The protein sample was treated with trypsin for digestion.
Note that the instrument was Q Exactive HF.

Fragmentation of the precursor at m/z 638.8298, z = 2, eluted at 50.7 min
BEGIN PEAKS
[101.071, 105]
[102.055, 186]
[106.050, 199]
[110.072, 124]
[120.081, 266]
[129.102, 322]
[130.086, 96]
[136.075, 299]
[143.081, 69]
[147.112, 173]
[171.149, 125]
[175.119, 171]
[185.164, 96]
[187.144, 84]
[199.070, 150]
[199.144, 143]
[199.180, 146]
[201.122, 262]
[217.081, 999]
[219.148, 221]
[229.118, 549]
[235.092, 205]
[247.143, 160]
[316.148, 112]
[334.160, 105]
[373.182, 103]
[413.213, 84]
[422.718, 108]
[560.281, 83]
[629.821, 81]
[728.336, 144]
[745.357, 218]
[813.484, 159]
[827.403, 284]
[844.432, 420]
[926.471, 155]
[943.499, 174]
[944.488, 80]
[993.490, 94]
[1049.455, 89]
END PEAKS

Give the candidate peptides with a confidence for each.
FVANQGQVVVES, probability 99%

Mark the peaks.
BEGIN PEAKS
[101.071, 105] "immonium Q"
[102.055, 186] "immonium E"
[106.050, 199] "y_1"
[110.072, 124] "?"
[120.081, 266] "immonium F"
[129.102, 322] "?"
[130.086, 96] "?"
[136.075, 299] "?"
[143.081, 69] "?"
[147.112, 173] "?"
[171.149, 125] "int. VV-CO"
[175.119, 171] "?"
[185.164, 96] "?"
[187.144, 84] "?"
[199.070, 150] "?"
[199.144, 143] "int. VV"
[199.180, 146] "?"
[201.122, 262] "int. VE-CO"
[217.081, 999] "y_2-H2O"
[219.148, 221] "a_2"
[229.118, 549] "int. VE"
[235.092, 205] "y_2"
[247.143, 160] "b_2"
[316.148, 112] "y_3-H2O"
[334.160, 105] "y_3"
[373.182, 103] "?"
[413.213, 84] "int. VANQ"
[422.718, 108] "?"
[560.281, 83] "b_5"
[629.821, 81] "p-H2O^2"
[728.336, 144] "b_7-NH3"
[745.357, 218] "b_7"
[813.484, 159] "?"
[827.403, 284] "b_8-NH3"
[844.432, 420] "b_8"
[926.471, 155] "b_9-NH3"
[943.499, 174] "b_9"
[944.488, 80] "?"
[993.490, 94] "?"
[1049.455, 89] "?"
END PEAKS

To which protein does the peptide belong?
D-3-phosphoglycerate dehydrogenase (100116297, A0A7M7G255), residues 351 to 362.

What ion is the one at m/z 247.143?
m/z 247.143 is b_2: the first 2 residues (FV), charge 1+.

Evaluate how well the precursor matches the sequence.
m/z calculated: 638.8302. Resulting error: -0.7 ppm.

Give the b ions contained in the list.
b2, b5, b7, b8 and b9.